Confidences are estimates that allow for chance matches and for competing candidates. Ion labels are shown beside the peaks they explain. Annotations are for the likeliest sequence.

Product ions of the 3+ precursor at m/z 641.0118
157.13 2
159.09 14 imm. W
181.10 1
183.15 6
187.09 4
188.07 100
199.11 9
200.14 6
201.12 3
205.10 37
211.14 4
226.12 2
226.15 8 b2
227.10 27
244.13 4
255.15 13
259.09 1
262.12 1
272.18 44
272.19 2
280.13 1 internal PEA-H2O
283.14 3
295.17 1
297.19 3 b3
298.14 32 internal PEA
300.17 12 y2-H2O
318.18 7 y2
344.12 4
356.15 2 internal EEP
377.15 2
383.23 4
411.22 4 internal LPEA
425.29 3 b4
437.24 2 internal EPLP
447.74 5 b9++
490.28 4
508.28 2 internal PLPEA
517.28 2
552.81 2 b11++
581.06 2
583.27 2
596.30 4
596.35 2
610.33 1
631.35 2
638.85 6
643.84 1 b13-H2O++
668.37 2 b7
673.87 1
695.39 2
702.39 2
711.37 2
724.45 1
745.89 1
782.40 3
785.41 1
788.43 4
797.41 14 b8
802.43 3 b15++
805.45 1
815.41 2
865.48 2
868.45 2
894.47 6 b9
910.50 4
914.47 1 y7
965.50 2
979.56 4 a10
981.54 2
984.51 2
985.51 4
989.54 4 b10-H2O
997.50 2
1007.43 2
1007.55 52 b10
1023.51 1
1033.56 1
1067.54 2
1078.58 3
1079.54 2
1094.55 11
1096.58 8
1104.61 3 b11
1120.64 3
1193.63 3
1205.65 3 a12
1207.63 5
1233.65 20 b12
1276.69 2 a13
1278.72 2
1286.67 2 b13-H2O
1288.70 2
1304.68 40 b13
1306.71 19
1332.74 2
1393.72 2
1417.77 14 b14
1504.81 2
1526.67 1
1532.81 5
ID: PKAKGGEEPLPEAIWWL
Conf.: 0.99
Formula: C92H137N21O24
Matched intensity: 39%
Backbone bonds with an ion: 12 of 16
Protein match: Probable citrate synthase, mitochondrial (cts-1, P34575)
Protein's organism: Caenorhabditis elegans

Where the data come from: Derived from Caenorhabditis elegans. Experimental condition: strain: syp-4::ha(ie29); gfp::cosa-1(meIs8); genotype: HA-tagged SYP-4, GFP-tagged COSA-1; material: meiotic nuclei from germline; time: young adult (48 hours after L1); medium: peptone-enriched nematode growth medium with E. coli OP50; treatment: bait: anti-HA antibody (SYP-4::HA); extract: anti-HA immunoprecipitation, in-gel digestion. Digestion of the proteins employed chymotrypsin.